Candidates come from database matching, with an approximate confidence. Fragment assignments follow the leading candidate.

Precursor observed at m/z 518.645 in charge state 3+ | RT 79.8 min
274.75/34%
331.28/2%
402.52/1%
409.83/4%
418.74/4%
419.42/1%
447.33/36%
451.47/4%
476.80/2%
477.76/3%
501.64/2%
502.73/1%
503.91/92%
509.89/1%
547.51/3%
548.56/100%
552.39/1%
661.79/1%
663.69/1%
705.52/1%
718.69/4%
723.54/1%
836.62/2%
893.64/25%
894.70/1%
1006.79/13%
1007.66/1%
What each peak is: {"274.75": "y2(2+)", "331.28": "y3(2+)", "409.83": "b5-H2O(2+)", "418.74": "b5(2+)", "447.33": "b6(2+)", "451.47": "y1", "503.91": "b7(2+)", "548.56": "y2", "718.69": "y4", "723.54": "b4", "836.62": "b5", "893.64": "b6", "894.70": "b6 13C", "1006.79": "b7", "1007.66": "b7 13C"}
First choice: [TMTpro]-AMESIGLPK[TMTpro] - 0.99
Mods: a TMTpro tag on the N-terminus and a TMTpro tag on K9
Elemental formula: C57[13C]14H122N12[15N]4O19S
Bonds covered: 5 of 8
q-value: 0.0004
Protein: Ras GTPase-activating-like protein IQGAP2 (IQGAP2, Q13576)
Precursor neutral mass: 1552.913 Da

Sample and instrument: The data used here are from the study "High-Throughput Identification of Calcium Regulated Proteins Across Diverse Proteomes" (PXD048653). The sample was obtained from Homo sapiens. Protein digestion was performed with trypsin. Instrument = Orbitrap Eclipse; fragmentation = CID. Fragment masses are of low resolution, good to about 0.5 m/z.